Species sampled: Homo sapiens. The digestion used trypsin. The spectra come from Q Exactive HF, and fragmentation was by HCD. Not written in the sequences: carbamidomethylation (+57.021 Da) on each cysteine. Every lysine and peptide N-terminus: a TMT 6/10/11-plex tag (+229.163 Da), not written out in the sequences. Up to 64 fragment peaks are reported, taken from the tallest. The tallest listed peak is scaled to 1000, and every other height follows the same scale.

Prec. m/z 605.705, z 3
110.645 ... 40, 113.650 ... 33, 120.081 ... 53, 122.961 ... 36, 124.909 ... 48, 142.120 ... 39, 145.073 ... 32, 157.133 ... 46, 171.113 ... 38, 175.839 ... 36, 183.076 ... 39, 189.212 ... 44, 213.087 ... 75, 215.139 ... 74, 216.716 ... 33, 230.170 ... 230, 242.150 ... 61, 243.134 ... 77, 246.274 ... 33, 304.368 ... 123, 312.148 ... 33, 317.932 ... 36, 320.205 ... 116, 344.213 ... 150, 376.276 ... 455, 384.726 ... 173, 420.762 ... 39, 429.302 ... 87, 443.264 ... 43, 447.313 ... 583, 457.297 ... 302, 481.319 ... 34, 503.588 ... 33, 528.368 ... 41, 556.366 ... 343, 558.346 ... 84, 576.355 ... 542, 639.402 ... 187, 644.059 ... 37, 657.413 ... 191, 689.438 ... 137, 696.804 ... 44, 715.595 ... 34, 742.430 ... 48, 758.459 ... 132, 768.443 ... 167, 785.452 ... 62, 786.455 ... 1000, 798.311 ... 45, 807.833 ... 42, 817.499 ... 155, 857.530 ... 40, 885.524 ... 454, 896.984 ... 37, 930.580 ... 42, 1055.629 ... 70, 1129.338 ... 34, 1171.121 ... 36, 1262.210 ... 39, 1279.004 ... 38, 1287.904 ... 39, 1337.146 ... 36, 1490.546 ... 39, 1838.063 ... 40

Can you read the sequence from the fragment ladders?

The precursor ion (m/z 605.705, charge 3+) has a neutral mass of 1814.093 Da.

y series from the C-terminal end, starting value H2O + H+ (19.018):
y1 376.276: +357.258 = K(+229.16)
y2 447.313: +71.037 = A
y3 576.355: +129.042 = E
y4 689.438: +113.083 = L/I
y 817.499: +128.061 = a gap consistent with Q, or A + G
y 930.580: +113.081 = L/I
Delta mass, final y ion to intact peptide (MH+): 884.52 = an unresolved gap

The b ladder begins at 1.007 (a proton) and is read from the N-terminus:
b1 344.213: +343.206 = N with the terminal +229.16
b2 457.297: +113.084 = L/I
b3 556.366: +99.069 = V
b4 657.413: +101.047 = T
b5 786.455: +129.042 = E
b6 885.524: +99.069 = V
b8 1055.629: +170.105 = a gap consistent with A + V, or G + L/I

Joining the ladders at b 1055.629 and y 817.499: 57.02 = G
Joining the ladders at b 1055.629 and y 689.438: 71.04 = A

The peptide matched here is NLVTEVLGALEAK; its mass is calculated as 1814.092 Da. These steps cannot tell L from I.

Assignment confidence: 99%
Marked peaks: 786.455 [b5], 447.313 [y2], 576.355 [y3], 376.276 [y1], 885.524 [b6], 556.366 [b3], 457.297 [b2], 230.170 [intact tag], 657.413 [b4], 639.402 [b4-H2O], 768.443 [b5-H2O], 817.499 [y6], 344.213 [b1], 689.438 [y4], 758.459 [a5], 429.302 [a2], 558.346 [y3-H2O], 243.134 [int. LE], 215.139 [int. LE-CO], 1055.629 [b8], 242.150 [int. LGA], 930.580 [y7], 528.368 [a3], 857.530 [a6], 171.113 [int. LG]